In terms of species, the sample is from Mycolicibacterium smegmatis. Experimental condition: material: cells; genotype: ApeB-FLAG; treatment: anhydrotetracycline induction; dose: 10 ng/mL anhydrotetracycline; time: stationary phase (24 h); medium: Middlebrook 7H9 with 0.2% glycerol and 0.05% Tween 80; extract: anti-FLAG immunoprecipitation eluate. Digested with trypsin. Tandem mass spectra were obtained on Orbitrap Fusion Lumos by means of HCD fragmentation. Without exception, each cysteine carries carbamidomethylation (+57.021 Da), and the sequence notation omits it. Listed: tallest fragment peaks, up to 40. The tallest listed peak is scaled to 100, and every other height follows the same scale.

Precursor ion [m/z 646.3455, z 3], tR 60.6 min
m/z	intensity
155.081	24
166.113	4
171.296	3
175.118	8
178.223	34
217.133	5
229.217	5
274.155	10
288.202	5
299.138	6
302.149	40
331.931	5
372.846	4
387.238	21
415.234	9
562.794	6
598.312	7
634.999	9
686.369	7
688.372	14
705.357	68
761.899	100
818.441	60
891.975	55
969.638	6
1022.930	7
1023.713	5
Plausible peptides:
#1 GPFLLDVAHLADDIERR [near certain, 99%]
Molecular formula: C86H137N25O26 | Precursor error: -1.0 ppm | Cleavages seen: 9 of 16
Assignments: {"y1": 175.118, "y2 2+": 166.113, "y5": 688.372, "y9 2+": 562.794, "y10 2+": 598.312, "y12 2+": 705.357, "y13 2+": 761.899, "y14 2+": 818.441, "y15 2+": 891.975, "b2": 155.081, "b3": 302.149, "b4": 415.234, "a3": 274.155, "a4": 387.238}